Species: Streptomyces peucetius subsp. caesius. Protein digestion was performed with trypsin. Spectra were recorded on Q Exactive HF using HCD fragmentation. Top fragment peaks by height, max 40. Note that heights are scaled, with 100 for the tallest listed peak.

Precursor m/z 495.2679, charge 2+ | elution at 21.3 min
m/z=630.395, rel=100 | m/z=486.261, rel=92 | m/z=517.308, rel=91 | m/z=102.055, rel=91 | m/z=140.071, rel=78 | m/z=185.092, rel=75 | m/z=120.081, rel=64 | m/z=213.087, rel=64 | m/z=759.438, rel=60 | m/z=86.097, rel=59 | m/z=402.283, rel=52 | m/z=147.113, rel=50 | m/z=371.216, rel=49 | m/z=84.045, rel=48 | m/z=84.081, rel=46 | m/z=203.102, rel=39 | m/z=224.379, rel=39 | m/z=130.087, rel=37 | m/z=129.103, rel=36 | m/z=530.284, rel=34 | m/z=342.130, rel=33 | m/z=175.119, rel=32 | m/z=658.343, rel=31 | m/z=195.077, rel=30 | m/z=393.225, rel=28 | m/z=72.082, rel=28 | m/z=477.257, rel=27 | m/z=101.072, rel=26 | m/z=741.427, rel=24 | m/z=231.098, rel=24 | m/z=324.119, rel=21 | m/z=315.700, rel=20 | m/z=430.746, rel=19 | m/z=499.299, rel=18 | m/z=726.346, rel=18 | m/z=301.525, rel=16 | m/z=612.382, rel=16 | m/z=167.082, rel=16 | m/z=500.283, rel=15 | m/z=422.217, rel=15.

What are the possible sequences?
ETELDRVK - very high, 99%

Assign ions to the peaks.
72.082 immonium V, 84.045 immonium E-H2O, 84.081 immonium K-NH3, 86.097 immonium L/I, 102.055 a1, 129.103 y1-H2O, 130.087 y1-NH3, 147.113 y1, 203.102 a2, 213.087 b2-H2O, 231.098 b2, 315.700 y5 2+, 342.130 b3-H2O, 371.216 y6-H2O 2+, 402.283 y3, 422.217 b7 2+, 430.746 y7 2+, 486.261 p-H2O 2+, 499.299 y4-H2O, 500.283 y4-NH3, 517.308 y4, 612.382 y5-H2O, 630.395 y5, 726.346 b6-H2O, 741.427 y6-H2O, 759.438 y6

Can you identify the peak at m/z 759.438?
At m/z 759.438 the ion is y6, which denotes the last 6 residues (ELDRVK), charge 1+.